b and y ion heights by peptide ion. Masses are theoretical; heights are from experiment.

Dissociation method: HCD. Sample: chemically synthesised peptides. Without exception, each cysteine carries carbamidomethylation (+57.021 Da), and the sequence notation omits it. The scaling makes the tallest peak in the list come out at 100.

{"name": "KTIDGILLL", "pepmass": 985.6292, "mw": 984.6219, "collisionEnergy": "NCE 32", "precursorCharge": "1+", "peaks": [[230.15,8,"b2"],[343.23,15,"b3"],[458.26,66,"b4"],[515.28,17,"b5"],[628.37,98,"b6"],[741.45,100,"b7"],[854.53,71,"b8"]]}

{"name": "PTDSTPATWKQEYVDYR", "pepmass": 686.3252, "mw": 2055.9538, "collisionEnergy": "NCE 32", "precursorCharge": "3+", "peaks": [[175.12,8,"y1"],[199.11,16,"b2"],[314.13,15,"b3"],[338.18,100,"y2"],[401.17,5,"b4"],[453.21,6,"y3"],[502.21,7,"b5"],[550.77,5,"y8²⁺"],[552.28,5,"y4"],[643.81,3,"y9²⁺"],[670.30,4,"b7"],[694.34,2,"y10²⁺"],[715.34,13,"y5"],[753.35,2,"b13²⁺"],[771.35,2,"b8"],[778.38,37,"y12²⁺"],[828.90,7,"y13²⁺"],[844.38,17,"y6"],[860.40,2,"b15²⁺"],[872.42,6,"y14²⁺"],[929.93,17,"y15²⁺"],[957.43,2,"b9"],[972.44,37,"y7"],[980.46,19,"y16²⁺"],[1100.54,14,"y8"],[1286.62,7,"y9"],[1387.66,2,"y10"],[1555.75,2,"y12"]]}

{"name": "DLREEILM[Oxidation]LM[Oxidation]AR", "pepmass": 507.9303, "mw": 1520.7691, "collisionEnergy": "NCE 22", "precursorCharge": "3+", "peaks": [[175.12,5,"y1"],[197.10,2,"y3²⁺"],[229.12,7,"b2"],[246.16,8,"y2"],[253.64,6,"y4²⁺"],[322.16,6,"b5²⁺"],[327.16,30,"y5²⁺"],[378.70,12,"b6²⁺"],[383.70,55,"y6²⁺"],[393.19,25,"y3"],[435.24,26,"b7²⁺"],[440.24,8,"y7²⁺"],[506.28,74,"y4"],[508.76,53,"b8²⁺"],[565.30,7,"b9²⁺"],[638.82,4,"b10²⁺"],[643.30,32,"b5"],[647.34,10,"y10²⁺"],[653.31,95,"y5"],[756.39,100,"b6"],[766.40,24,"y6"],[869.47,26,"b7"],[1016.51,8,"b8"]]}

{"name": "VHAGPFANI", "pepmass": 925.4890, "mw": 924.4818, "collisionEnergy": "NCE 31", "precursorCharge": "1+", "peaks": [[237.13,100,"b2"],[246.14,9,"y2"],[308.17,92,"b3"],[317.18,12,"y3"],[365.19,57,"b4"],[464.25,6,"y4"],[561.30,84,"y5"],[609.31,49,"b6"],[618.32,61,"y6"],[680.35,78,"b7"],[689.36,35,"y7"],[794.39,53,"b8"],[826.42,75,"y8"]]}

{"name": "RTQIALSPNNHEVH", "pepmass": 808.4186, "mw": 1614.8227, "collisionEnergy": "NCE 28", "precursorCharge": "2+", "peaks": [[156.08,19,"y1"],[255.15,19,"y2"],[616.83,12,"b11²⁺"],[681.35,81,"b12²⁺"],[683.42,12,"b6"],[730.88,100,"b13²⁺"],[770.45,12,"b7"],[846.39,12,"y7"],[1095.59,6,"b10"],[1361.69,12,"b12"],[1460.76,12,"b13"]]}

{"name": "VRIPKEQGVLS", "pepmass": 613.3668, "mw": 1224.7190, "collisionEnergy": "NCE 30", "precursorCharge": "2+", "peaks": [[106.05,2,"y1"],[219.13,27,"y2"],[256.18,28,"b2"],[362.23,6,"b6²⁺"],[369.26,54,"b3"],[375.22,1,"y4"],[426.26,14,"b7²⁺"],[454.77,13,"b8²⁺"],[466.31,7,"b4"],[503.28,4,"y5"],[504.30,98,"b9²⁺"],[560.85,100,"b10²⁺"],[563.83,1,"y10²⁺"],[594.41,23,"b5"],[632.33,2,"y6"],[723.45,23,"b6"],[851.51,16,"b7"],[857.47,9,"y8"],[908.53,11,"b8"],[970.56,4,"y9"],[1007.60,22,"b9"]]}

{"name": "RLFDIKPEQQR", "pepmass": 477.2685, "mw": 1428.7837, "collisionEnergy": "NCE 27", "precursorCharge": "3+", "peaks": [[175.12,1,"y1"],[329.17,47,"y5²⁺"],[393.22,7,"y6²⁺"],[431.24,7,"y3"],[435.76,1,"b7²⁺"],[449.76,20,"y7²⁺"],[532.29,80,"b4"],[560.28,7,"y4"],[645.37,36,"b5"],[657.33,100,"y5"],[773.47,20,"b6"],[785.43,1,"y6"]]}

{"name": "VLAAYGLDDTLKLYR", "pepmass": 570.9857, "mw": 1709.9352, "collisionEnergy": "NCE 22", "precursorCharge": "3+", "peaks": [[213.16,32,"b2"],[284.20,10,"b3"],[355.23,4,"b4"],[518.30,2,"b5"],[568.82,2,"y9²⁺"],[597.33,20,"y10²⁺"],[678.86,27,"y11²⁺"],[714.38,23,"y12²⁺"],[749.90,100,"y13²⁺"],[806.44,8,"y14²⁺"]]}

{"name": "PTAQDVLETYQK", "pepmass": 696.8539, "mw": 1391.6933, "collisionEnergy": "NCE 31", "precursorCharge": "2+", "peaks": [[147.11,43,"y1"],[199.11,93,"b2"],[270.14,41,"b3"],[275.17,36,"y2"],[398.20,38,"b4"],[438.23,45,"y3"],[513.23,58,"b5"],[539.28,81,"y4"],[562.29,5,"y9²⁺"],[612.30,31,"b6"],[668.33,64,"y5"],[725.38,17,"b7"],[781.41,80,"y6"],[854.43,19,"b8"],[880.48,51,"y7"],[955.47,16,"b9"],[995.50,83,"y8"],[1118.54,2,"b10"],[1123.56,39,"y9"],[1194.60,100,"y10"],[1246.59,2,"b11"],[1295.65,54,"y11"]]}